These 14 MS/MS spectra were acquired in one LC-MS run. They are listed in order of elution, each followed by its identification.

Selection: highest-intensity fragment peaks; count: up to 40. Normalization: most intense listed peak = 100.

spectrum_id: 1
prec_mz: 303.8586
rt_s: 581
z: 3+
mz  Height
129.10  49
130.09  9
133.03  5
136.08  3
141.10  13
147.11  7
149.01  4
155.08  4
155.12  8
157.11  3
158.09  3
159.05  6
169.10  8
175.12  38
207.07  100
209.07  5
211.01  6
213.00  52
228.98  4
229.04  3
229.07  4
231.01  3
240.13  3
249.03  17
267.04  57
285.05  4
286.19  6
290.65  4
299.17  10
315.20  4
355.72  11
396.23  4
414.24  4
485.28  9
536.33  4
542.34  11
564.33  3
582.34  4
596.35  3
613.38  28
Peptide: KAPAARPAK, probability 90%
Modified residues: none; Molecular formula: C40H72N14O10; Calculated mass: 908.5556 Da; Precursor error: -1.8 ppm; Neutral mass: 908.554 Da
Marked peaks: 129.10 y_1-H2O; 130.09 y_1-NH3; 147.11 y_1; 315.20 y_3; 355.72 y_7^2+; 542.34 y_5; 596.35 y_6-NH3; 613.38 y_6

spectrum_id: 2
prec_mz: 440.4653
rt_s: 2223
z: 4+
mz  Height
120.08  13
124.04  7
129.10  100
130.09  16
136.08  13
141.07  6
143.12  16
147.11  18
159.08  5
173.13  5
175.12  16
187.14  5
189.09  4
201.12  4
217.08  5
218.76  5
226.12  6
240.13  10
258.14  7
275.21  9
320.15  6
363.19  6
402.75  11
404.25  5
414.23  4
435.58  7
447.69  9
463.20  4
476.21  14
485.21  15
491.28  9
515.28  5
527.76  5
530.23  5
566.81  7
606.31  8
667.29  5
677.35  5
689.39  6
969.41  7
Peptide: (pyro)-QFDRHSGTGIADSEKK, probability 99%
Modified residues: cyclisation to pyroglutamate on the N-terminus; Molecular formula: C74H115N23O27; Calculated mass: 1757.8333 Da; Precursor error: -0.7 ppm; Neutral mass: 1757.832 Da
Marked peaks: 120.08 immonium F; 129.10 y_1-H2O; 130.09 y_1-NH3; 147.11 y_1; 275.21 y_2; 404.25 y_3; 447.69 b_8-H2O^2+; 476.21 b_9-H2O^2+; 485.21 b_9^2+; 491.28 y_4; 530.23 b_4; 606.31 y_5; 667.29 b_5; 677.35 y_6; 969.41 b_9

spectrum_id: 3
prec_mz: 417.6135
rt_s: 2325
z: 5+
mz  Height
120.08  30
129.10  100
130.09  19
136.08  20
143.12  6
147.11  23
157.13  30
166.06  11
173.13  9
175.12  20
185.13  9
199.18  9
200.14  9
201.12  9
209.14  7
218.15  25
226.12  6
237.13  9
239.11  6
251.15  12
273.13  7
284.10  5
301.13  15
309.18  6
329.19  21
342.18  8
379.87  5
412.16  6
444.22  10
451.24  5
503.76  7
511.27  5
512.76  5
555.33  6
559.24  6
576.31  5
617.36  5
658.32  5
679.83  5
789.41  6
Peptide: LALQYHPDKNDGDAKAEAK, probability 90%
Modified residues: none; Molecular formula: C90H142N26O31; Calculated mass: 2083.0334 Da; Precursor error: -1.1 ppm; Neutral mass: 2083.031 Da
Marked peaks: 129.10 y_1-H2O; 130.09 y_1-NH3; 136.08 immonium Y; 147.11 y_1; 157.13 a_2; 185.13 b_2; 200.14 y_2-H2O; 201.12 y_2-NH3; 218.15 y_2; 309.18 y_6^2+; 617.36 y_6; 679.83 y_13^2+; 789.41 y_8

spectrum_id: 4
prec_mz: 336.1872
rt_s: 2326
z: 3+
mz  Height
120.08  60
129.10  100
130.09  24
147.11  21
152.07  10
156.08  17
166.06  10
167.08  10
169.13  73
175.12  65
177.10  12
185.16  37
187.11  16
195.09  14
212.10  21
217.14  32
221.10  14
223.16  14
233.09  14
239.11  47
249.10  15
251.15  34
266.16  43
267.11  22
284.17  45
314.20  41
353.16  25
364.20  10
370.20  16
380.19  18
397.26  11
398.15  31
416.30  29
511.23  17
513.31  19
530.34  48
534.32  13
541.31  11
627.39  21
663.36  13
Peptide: VLMEHIHK, probability 90%
Modified residues: none; Molecular formula: C45H75N13O11S; Calculated mass: 1005.5430 Da; Precursor error: -3.2 ppm; Neutral mass: 1005.540 Da
Marked peaks: 129.10 y_1-H2O; 130.09 y_1-NH3; 147.11 y_1; 185.16 a_2; 266.16 y_2-H2O; 284.17 y_2; 397.26 y_3; 534.32 y_4; 663.36 y_5

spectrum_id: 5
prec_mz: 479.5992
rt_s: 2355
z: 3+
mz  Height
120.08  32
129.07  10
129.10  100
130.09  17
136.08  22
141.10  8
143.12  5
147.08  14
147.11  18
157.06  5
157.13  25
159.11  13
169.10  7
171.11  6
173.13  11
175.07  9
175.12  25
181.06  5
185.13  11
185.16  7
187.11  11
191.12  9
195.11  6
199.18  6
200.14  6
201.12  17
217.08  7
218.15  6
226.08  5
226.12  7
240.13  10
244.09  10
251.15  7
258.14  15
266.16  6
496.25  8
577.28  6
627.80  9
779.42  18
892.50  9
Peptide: SSSVAIISASHLHK, probability 90%
Modified residues: none; Molecular formula: C62H105N19O20; Calculated mass: 1435.7783 Da; Precursor error: -1.8 ppm; Neutral mass: 1435.776 Da
Marked peaks: 129.10 y_1-H2O; 130.09 y_1-NH3; 147.08 a_2; 147.11 y_1; 157.06 b_2-H2O; 175.07 b_2; 244.09 b_3-H2O; 266.16 y_2-H2O; 779.42 y_7; 892.50 y_8

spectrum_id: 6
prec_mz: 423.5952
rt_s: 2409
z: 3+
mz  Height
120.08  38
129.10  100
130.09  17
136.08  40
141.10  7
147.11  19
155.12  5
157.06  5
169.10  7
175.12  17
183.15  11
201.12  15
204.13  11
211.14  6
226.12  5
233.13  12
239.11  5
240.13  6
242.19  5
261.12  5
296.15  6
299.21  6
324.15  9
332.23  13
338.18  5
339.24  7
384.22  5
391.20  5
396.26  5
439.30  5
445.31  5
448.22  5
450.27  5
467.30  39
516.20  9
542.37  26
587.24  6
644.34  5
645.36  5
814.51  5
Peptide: KVAPAPYPLKGK, probability 99%
Modified residues: none; Molecular formula: C61H101N15O14; Calculated mass: 1267.7652 Da; Precursor error: -1.2 ppm; Neutral mass: 1267.764 Da
Marked peaks: 129.10 y_1-H2O; 130.09 y_1-NH3; 136.08 immonium Y; 141.10 b_3-H2O^2+; 147.11 y_1; 204.13 y_2; 211.14 b_2-NH3; 240.13 int(APA); 299.21 b_3; 332.23 y_3; 339.24 int(PLK); 396.26 b_4; 439.30 a_5; 445.31 y_4; 450.27 b_5-NH3; 467.30 b_5; 542.37 y_5

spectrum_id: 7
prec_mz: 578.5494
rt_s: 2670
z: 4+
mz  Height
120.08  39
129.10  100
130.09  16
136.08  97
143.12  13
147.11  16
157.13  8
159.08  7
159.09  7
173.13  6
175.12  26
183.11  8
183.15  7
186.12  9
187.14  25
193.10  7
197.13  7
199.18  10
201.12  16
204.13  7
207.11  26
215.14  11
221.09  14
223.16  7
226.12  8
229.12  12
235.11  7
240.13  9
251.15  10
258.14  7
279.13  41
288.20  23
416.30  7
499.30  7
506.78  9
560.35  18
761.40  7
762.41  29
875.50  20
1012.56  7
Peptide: YGLSGSHQTSPIAHLSDGLKSR, probability 90%
Modified residues: none; Molecular formula: C99H159N31O33; Calculated mass: 2310.1717 Da; Precursor error: -1.4 ppm; Neutral mass: 2310.168 Da
Marked peaks: 136.08 immonium Y; 175.12 y_1; 193.10 a_2; 221.09 b_2; 240.13 int(GLS-H2O); 258.14 int(GLS); 506.78 y_9^2+; 560.35 y_5; 762.41 y_7; 875.50 y_8; 1012.56 y_9

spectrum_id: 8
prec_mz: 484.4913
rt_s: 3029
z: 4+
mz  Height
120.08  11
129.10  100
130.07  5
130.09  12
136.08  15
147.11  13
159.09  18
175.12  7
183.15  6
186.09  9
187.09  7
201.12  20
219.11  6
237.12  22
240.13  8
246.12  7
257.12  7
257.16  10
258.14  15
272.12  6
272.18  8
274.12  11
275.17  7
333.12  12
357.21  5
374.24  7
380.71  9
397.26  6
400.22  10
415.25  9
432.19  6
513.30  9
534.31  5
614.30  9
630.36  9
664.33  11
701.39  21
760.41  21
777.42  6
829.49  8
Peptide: GQM(ox)VLDESWIPEHHLK, probability 90%
Modified residues: oxidation on M3; Molecular formula: C86H131N23O26S; Calculated mass: 1933.9356 Da; Precursor error: +0.2 ppm; Neutral mass: 1933.936 Da
Marked peaks: 129.10 y_1-H2O; 130.09 y_1-NH3; 147.11 y_1; 159.09 immonium W; 186.09 b_2; 333.12 b_3; 380.71 y_6^2+; 397.26 y_3; 432.19 b_4; 534.31 y_4; 614.30 int(PEHHL); 760.41 y_6
Further peaks fit a co-eluting peptide: TYKVGDIVDIKANAAVQK [z=4] - 275.17 y_2; 374.24 y_3; 630.36 y_6; 664.33 b_6; 701.39 y_7; 777.42 b_7; 829.49 y_8

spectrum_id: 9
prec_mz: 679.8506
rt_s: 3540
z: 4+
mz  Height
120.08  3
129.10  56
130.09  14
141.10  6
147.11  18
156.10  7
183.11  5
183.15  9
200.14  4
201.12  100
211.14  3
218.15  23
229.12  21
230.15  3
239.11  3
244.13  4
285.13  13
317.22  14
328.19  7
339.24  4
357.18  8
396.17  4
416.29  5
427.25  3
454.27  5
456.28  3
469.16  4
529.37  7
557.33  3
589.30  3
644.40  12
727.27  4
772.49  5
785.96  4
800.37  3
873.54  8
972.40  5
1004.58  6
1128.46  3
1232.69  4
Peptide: DIQFHTDDSSPLKDIMTKDLVVAK, probability 99%
Modified residues: none; Molecular formula: C119H194N30O40S; Calculated mass: 2715.3789 Da; Precursor error: -2.1 ppm; Neutral mass: 2715.373 Da
Marked peaks: 120.08 immonium F; 129.10 y_1-H2O; 130.09 y_1-NH3; 147.11 y_1; 183.15 int(PL-CO); 200.14 y_2-H2O; 201.12 a_2; 211.14 int(PL); 218.15 y_2; 229.12 b_2; 230.15 int(TK); 239.11 int(HT); 244.13 int(KD); 285.13 int(FH); 317.22 y_3; 328.19 int(DLV); 339.24 int(PLK); 357.18 b_3; 416.29 y_4; 427.25 int(DLVV); 454.27 y_12^3+; 456.28 int(KDLV); 469.16 int(HTDD); 529.37 y_5; 644.40 y_6; 772.49 y_7; 785.96 y_14^2+; 800.37 b_14^2+; 873.54 y_8; 972.40 b_8; 1004.58 y_9; 1128.46 b_10-H2O; 1232.69 y_11

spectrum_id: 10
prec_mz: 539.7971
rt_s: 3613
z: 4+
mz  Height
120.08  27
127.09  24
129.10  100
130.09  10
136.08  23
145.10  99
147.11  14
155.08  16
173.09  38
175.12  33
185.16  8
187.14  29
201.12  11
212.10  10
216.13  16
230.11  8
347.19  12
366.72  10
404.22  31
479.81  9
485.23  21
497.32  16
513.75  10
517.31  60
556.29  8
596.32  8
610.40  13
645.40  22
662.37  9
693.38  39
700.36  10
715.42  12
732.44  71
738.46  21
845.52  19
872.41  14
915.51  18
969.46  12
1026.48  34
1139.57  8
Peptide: TAGPGDLDRISDILSKLTQR, probability 99%
Modified residues: none; Molecular formula: C91H158N28O32; Calculated mass: 2155.1597 Da; Precursor error: -0.2 ppm; Neutral mass: 2155.159 Da
Marked peaks: 145.10 a_2; 155.08 b_2-H2O; 173.09 b_2; 175.12 y_1; 201.12 int(IS); 212.10 b_3-H2O; 216.13 int(SK); 230.11 b_3; 366.72 y_6^2+; 404.22 y_3; 479.81 y_8^2+; 517.31 y_4; 645.40 y_5; 715.42 y_12^2+; 732.44 y_6; 845.52 y_7; 915.51 y_16^2+

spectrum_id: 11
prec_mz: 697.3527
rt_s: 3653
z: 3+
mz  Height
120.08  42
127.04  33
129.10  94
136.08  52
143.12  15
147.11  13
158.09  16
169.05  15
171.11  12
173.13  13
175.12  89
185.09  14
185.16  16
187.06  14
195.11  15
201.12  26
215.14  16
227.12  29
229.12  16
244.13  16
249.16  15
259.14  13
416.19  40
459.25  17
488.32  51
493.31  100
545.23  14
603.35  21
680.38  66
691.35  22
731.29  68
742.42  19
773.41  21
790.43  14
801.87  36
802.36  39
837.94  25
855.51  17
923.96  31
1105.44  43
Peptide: SRGDEADATSDLLRDVLTR, probability 90%
Modified residues: none; Molecular formula: C84H144N28O34; Calculated mass: 2089.0400 Da; Precursor error: -1.8 ppm; Neutral mass: 2089.036 Da
Marked peaks: 158.09 y_1-NH3; 175.12 y_1; 201.12 int(DL-CO); 215.14 int(LT); 227.12 b_2-NH3; 229.12 int(DL); 259.14 y_2-NH3; 416.19 b_4; 488.32 y_4; 493.31 y_8^2+; 545.23 b_5; 603.35 y_5; 680.38 y_12^2+; 691.35 p-H2O^3+; 731.29 b_7; 742.42 y_6-NH3; 773.41 y_14^2+; 801.87 b_15^2+; 837.94 y_15^2+; 855.51 y_7-NH3; 923.96 y_17^2+; 1105.44 b_11

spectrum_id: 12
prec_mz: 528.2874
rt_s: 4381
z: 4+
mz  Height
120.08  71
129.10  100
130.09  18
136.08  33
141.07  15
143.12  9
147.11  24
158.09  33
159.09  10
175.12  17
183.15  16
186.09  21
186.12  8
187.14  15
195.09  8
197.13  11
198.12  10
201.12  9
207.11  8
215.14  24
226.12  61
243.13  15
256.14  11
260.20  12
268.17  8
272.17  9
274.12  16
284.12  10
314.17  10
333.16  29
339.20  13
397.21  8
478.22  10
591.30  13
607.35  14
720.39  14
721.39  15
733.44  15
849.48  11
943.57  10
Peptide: NAFPQLPWGHIKNPSYIK, probability 90%
Modified residues: none; Molecular formula: C101H148N26O24; Calculated mass: 2109.1160 Da; Precursor error: +2.1 ppm; Neutral mass: 2109.120 Da
Marked peaks: 120.08 immonium F; 129.10 y_1-H2O; 130.09 y_1-NH3; 136.08 immonium Y; 147.11 y_1; 158.09 a_2; 159.09 immonium W; 186.09 b_2; 260.20 y_2; 333.16 b_3; 339.20 int(PQL); 478.22 int(PWGH); 591.30 int(PWGHI); 607.35 y_5; 720.39 y_12^2+; 721.39 y_6; 849.48 y_7

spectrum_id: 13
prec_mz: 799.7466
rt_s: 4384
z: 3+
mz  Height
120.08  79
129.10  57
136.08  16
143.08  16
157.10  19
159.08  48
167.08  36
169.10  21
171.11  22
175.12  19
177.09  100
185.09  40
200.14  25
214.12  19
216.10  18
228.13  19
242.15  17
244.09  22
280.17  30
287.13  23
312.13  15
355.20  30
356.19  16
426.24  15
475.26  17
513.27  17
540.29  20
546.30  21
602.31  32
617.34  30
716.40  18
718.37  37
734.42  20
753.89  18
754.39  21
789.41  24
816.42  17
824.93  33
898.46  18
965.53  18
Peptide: RGAKNNGPAVNIQDAAAFPSLGASA, probability 90%
Modified residues: none; Molecular formula: C102H165N33O34; Calculated mass: 2396.2197 Da; Precursor error: -0.7 ppm; Neutral mass: 2396.218 Da
Marked peaks: 120.08 immonium F; 143.08 int(AA); 157.10 int(PS-CO); 159.08 y_2-H2O; 167.08 int(PS-H2O); 169.10 int(PA); 171.11 int(AV); 177.09 y_2; 185.09 int(PS); 200.14 int(AK); 214.12 int(VN); 216.10 int(GAS); 228.13 int(NI); 242.15 int(IQ); 244.09 int(QD); 287.13 y_4-H2O; 355.20 int(PSLG); 356.19 int(NIQ); 426.24 int(PSLGA); 513.27 int(PSLGAS); 540.29 b_11^2+; 602.31 y_7; 718.37 b_14^2+; 753.89 b_15^2+; 754.39 b_15^2+ 13C; 789.41 b_16^2+; 816.42 b_17-NH3^2+; 824.93 b_17^2+; 898.46 b_18^2+; 965.53 b_10

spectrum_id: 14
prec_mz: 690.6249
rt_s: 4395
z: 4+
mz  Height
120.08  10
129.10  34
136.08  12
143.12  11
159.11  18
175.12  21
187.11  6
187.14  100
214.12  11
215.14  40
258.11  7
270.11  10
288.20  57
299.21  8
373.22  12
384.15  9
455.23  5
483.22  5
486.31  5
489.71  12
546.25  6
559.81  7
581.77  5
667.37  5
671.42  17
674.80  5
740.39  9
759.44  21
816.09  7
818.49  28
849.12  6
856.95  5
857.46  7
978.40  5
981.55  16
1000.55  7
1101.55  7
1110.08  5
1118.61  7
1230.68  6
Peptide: TLVGGLPPRHQQLEDHYFGKIPTR, probability 90%
Modified residues: none; Molecular formula: C125H195N37O34; Calculated mass: 2758.4667 Da; Precursor error: +1.4 ppm; Neutral mass: 2758.470 Da
Marked peaks: 120.08 immonium F; 136.08 immonium Y; 175.12 y_1; 187.14 a_2; 214.12 int(VGG); 215.14 b_2; 299.21 int(GKI); 373.22 y_3; 486.31 y_4; 559.81 y_9^2+; 671.42 y_6; 740.39 y_18^3+; 816.09 y_21^3+; 818.49 y_7; 849.12 y_22^3+; 981.55 y_8; 1110.08 y_18^2+; 1118.61 y_9

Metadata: Proteolysis was carried out with trypsin. The spectra come from Q Exactive, and fragmentation was by HCD.